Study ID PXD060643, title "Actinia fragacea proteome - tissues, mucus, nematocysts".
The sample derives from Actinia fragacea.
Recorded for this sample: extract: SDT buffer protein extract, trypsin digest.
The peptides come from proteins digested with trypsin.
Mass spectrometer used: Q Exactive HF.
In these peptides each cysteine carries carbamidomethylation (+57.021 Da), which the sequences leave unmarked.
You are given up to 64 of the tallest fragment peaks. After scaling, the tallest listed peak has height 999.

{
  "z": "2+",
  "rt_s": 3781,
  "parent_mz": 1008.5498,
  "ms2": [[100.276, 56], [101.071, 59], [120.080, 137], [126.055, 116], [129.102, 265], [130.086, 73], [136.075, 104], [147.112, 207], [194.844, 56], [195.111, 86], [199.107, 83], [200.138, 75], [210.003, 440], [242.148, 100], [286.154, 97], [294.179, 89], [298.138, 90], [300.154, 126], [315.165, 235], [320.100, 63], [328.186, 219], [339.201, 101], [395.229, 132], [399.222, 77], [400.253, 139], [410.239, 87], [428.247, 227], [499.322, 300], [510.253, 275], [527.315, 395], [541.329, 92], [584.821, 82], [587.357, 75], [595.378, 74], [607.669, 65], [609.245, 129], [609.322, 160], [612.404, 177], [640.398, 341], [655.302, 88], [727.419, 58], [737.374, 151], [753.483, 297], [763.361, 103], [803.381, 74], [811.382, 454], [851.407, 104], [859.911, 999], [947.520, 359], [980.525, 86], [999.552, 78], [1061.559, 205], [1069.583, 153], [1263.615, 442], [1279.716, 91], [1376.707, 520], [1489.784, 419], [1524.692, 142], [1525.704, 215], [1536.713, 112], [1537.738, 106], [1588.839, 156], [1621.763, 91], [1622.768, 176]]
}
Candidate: KADLVILSDNPLQVDTFK
Certainty: 99%
Monoisotopic mass: 2015.0939 Da; Mass error: -4.4 ppm; Bonds covered: 14 of 17; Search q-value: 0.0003; Protein match: Protein LONG AFTER FAR-RED 3-like (LOC116297301, A0A6P8I8H4); Location: 564-581; Order taken from the database: K1-A2, S8-D9, P11-L12
Fragment annotation:
y1	147.11
y2	294.18
y3	395.23
y4	510.25
y5	609.32
y6	737.37
y8	947.52
y9	1061.56
y11	1263.62
y12	1376.71
y13	1489.78
y14	1588.84
b2	200.14
b3	315.17
b4	428.25
b5	527.32
b6	640.40
b7	753.48
b10	1069.58
b12	1279.72
y1-H2O	129.10
y1-NH3	130.09
b3-NH3	298.14
b4-H2O	410.24
a4	400.25
a5	499.32
a6	612.40
p-H2O^2+	999.55
internal LQ	242.15
internal ADL	300.15
internal DLV	328.19
internal PLQ	339.20
internal ADLV	399.22
immonium Q	101.07
immonium F	120.08